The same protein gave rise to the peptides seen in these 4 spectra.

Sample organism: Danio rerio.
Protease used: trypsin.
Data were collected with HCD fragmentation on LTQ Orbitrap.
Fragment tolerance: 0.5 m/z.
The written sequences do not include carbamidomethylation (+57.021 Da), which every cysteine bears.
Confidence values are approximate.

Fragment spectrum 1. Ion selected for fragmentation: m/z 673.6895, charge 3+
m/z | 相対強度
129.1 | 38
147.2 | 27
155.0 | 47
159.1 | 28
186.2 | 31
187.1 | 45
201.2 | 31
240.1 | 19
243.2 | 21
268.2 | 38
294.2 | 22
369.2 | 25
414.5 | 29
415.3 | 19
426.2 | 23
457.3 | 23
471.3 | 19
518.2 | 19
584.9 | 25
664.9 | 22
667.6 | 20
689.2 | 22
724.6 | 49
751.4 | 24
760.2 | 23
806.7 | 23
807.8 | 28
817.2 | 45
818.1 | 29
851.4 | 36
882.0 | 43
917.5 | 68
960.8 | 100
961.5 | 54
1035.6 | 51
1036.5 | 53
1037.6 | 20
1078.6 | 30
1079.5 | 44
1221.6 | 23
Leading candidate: VSAENAAGVGKPSPPTVYFK
Posterior probability: 99%
Fragment matches:
- 129.1: y1-18
- 147.2: y1
- 159.1: a2
- 187.1: b2
- 240.1: b3-18
- 294.2: y2
- 369.2: b4-18
- 426.2: y7^2+
- 457.3: y3
- 518.2: y9^2+
- 584.9: b13^2+
- 689.2: y13^2+
- 724.6: y14^2+
- 760.2: y15^2+
- 817.2: y16^2+
- 851.4: y7
- 917.5: y18^2+
- 960.8: y19^2+
- 1035.6: y9

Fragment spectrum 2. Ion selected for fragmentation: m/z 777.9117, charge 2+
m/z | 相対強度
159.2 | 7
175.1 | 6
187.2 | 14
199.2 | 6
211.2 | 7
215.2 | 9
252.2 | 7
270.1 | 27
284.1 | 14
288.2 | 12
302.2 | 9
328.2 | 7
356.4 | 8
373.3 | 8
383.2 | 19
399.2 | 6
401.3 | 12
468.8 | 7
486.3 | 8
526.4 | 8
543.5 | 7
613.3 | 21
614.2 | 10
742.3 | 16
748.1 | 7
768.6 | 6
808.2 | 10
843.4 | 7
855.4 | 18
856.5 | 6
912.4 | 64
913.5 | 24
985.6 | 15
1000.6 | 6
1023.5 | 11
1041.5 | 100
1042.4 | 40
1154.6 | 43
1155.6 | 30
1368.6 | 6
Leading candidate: VSTLIEGLEYQFR
Posterior probability: 99%
Fragment matches:
- 159.2: a2
- 175.1: y1
- 187.2: b2
- 270.1: b3-18
- 288.2: b3
- 373.3: a4
- 383.2: b4-18
- 401.3: b4
- 486.3: a5
- 613.3: y4
- 614.2: y4 isotope
- 742.3: y5
- 855.4: y6
- 856.5: y6 isotope
- 912.4: y7
- 913.5: y7 isotope
- 1023.5: y8-18
- 1041.5: y8
- 1042.4: y8 isotope
- 1154.6: y9
- 1155.6: y9 isotope
- 1368.6: y11

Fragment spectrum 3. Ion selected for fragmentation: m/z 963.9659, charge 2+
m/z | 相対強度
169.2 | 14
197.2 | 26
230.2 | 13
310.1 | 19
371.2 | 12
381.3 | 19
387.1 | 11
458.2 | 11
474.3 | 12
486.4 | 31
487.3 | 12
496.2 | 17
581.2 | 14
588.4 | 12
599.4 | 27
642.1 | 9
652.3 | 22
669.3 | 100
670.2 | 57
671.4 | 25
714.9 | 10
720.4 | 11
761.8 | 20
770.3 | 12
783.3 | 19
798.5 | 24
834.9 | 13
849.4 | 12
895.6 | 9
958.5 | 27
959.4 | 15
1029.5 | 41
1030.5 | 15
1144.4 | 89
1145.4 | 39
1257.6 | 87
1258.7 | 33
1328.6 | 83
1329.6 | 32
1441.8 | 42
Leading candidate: SSDPVLAIDACEPPNSVR
Posterior probability: 99%
Fragment matches:
- 387.1: b4
- 458.2: a5 or y4-17
- 486.4: b5
- 487.3: b5 isotope
- 581.2: b6-18
- 599.4: b6
- 652.3: b7-18 or y6-17
- 669.3: y6
- 783.3: b8
- 798.5: y7
- 958.5: y8
- 959.4: y8 isotope
- 1029.5: y9
- 1030.5: y9 isotope
- 1144.4: y10
- 1145.4: y10 isotope
- 1257.6: y11
- 1328.6: y12
- 1329.6: y12 isotope
- 1441.8: y13

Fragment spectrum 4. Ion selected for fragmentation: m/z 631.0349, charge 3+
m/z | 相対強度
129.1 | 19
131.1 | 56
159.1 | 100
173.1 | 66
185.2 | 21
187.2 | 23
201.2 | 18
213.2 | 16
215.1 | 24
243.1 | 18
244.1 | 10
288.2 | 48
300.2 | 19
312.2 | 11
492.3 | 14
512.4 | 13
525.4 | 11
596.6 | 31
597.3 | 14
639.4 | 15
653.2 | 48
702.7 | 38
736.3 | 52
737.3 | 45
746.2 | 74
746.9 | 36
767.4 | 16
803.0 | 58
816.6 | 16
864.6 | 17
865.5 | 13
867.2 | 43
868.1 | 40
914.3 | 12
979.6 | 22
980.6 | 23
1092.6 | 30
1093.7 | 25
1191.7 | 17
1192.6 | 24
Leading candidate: SAEISVIVLDKPGPPGAIK
Posterior probability: 99%
Fragment matches:
- 129.1: y1-18
- 131.1: a2
- 159.1: b2
- 201.2: b4^2+
- 243.1: y2-17 or y5^2+
- 288.2: b3
- 596.6: y12^2+
- 639.4: y7
- 653.2: y13^2+
- 702.7: y14^2+
- 736.3: y8
- 746.2: y15^2+
- 803.0: y16^2+
- 816.6: b17^2+
- 864.6: y9
- 867.2: y17^2+
- 979.6: y10
- 1092.6: y11
- 1093.7: y11 isotope
- 1191.7: y12

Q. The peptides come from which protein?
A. Titin isoform X1 (ttn.2, A0AC58GHF7).